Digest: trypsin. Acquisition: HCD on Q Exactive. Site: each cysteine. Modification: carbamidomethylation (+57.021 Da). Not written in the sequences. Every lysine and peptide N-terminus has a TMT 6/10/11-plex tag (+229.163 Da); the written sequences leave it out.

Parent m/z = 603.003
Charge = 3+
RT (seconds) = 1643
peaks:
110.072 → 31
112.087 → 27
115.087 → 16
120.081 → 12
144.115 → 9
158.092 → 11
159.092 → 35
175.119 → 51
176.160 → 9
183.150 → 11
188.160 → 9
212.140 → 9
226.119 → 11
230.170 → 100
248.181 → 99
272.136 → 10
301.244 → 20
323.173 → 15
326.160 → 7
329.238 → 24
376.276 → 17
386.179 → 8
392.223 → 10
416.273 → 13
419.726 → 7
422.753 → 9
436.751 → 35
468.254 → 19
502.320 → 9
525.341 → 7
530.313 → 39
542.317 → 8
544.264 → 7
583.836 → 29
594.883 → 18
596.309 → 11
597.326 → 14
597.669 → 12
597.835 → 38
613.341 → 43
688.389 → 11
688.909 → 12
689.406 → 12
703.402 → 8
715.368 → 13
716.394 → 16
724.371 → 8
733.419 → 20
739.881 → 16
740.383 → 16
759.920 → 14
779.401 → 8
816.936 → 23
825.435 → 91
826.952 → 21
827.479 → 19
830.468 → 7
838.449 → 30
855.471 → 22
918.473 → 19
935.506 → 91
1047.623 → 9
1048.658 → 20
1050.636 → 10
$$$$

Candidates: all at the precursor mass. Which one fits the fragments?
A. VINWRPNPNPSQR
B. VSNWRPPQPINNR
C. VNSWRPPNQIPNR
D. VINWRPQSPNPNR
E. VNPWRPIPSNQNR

Pick B, VSNWRPPQPINNR.

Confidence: very high, 99%
Fragment annotation: 230.170: tag ion | 935.506: y8 | 175.119: y1 | 613.341: y5 | 530.313: b3 | 597.835: b8++ | 436.751: b5++ | 159.092: immonium W | 838.449: y7 | 112.087: immonium R-NH3 | 329.238: b1 | 816.936: b12++ | 855.471: b5-NH3 | 301.244: a1 | 468.254: y8++ | 918.473: y8-NH3 | 740.383: y12++ isotope | 716.394: b4 | 739.881: y12++ | 323.173: internal-PPQ | 597.326: precursor-NH3+++ | 759.920: b11++ | 416.273: b2 | 596.309: y5-NH3 | 158.092: y1-NH3 | 226.119: internal-PQ | 272.136: y2-NH3 | 502.320: a3 | 724.371: y6-NH3 | 386.179: y3-NH3 | 419.726: y7++ | 544.264: internal-SNWR